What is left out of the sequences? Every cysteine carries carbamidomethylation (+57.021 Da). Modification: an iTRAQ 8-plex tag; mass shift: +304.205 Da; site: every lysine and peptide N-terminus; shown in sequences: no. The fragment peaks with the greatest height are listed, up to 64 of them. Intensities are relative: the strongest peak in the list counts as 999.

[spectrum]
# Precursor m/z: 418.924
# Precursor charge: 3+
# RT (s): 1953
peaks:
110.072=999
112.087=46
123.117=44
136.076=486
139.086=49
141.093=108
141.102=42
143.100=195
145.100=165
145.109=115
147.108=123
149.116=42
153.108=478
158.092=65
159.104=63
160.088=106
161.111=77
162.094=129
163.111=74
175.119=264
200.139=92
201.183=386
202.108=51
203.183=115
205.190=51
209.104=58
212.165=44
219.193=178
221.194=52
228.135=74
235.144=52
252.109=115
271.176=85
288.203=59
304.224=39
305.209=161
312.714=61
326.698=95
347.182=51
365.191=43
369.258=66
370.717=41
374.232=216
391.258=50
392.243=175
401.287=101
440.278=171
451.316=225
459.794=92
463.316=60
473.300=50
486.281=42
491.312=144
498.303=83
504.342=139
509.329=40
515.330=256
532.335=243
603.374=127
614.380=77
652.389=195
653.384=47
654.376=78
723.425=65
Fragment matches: 175.12 -> y1, 288.20 -> y2, 401.29 -> y3, 515.33 -> y4, 652.39 -> y5, 326.70 -> y5++, 723.43 -> y6, 532.34 -> b2, 603.37 -> b3, 370.72 -> b4++, 158.09 -> y1-NH3, 271.18 -> y2-NH3, 498.30 -> y4-NH3, 391.26 -> a1, 504.34 -> a2, 365.19 -> internal HNI, 110.07 -> immonium H, 112.09 -> immonium R-NH3
Proposed peptides: {"NLAHNILR": "99%"}
Calculated mass: 1253.7511 Da; Explained intensity: 36%; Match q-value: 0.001; From protein: Prolargin (PRELP, P51888); Residues: 227-234; Taxon: Homo sapiens; Order taken from the database: N1-L2

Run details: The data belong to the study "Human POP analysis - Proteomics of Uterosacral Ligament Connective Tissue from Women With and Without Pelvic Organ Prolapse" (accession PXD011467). The specimen is from Homo sapiens. Sample conditions: material: uterosacral ligament connective tissue. The sample was digested using trypsin. Data were collected on Q Exactive.